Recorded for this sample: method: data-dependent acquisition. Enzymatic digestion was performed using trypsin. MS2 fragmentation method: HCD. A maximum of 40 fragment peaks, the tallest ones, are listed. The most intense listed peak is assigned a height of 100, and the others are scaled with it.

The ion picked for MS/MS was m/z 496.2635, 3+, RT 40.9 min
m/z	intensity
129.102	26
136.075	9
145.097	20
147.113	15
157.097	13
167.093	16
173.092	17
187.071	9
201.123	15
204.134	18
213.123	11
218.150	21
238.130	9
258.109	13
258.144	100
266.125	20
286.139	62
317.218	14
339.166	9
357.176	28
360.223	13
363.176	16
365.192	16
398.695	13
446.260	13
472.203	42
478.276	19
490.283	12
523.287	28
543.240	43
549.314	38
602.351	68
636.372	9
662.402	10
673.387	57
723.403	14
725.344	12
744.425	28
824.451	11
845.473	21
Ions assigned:
- 147.113: y1
- 218.150: y2
- 317.218: y3
- 446.260: y4
- 602.351: y6
- 673.387: y7
- 744.425: y8
- 845.473: y9
- 286.139: b2
- 357.176: b3
- 472.203: b4
- 543.240: b5
- 129.102: y1-H2O
- 201.123: y2-NH3
- 339.166: b3-H2O
- 725.344: b7-H2O
- 258.144: a2
- 145.097: internal TA-CO
- 157.097: internal GV
- 173.092: internal TA
- 187.071: internal AD
- 258.109: internal ADA
Possible identities:
1) [+57.0215]-DIADAVTAAGVEVAK | more likely than not, 70%
2) D[+57.0215]IADAVTAAGVEVAK | less likely, 5%
3) something unlisted | less likely, 25%
Positional isomers that this scan does not fully resolve.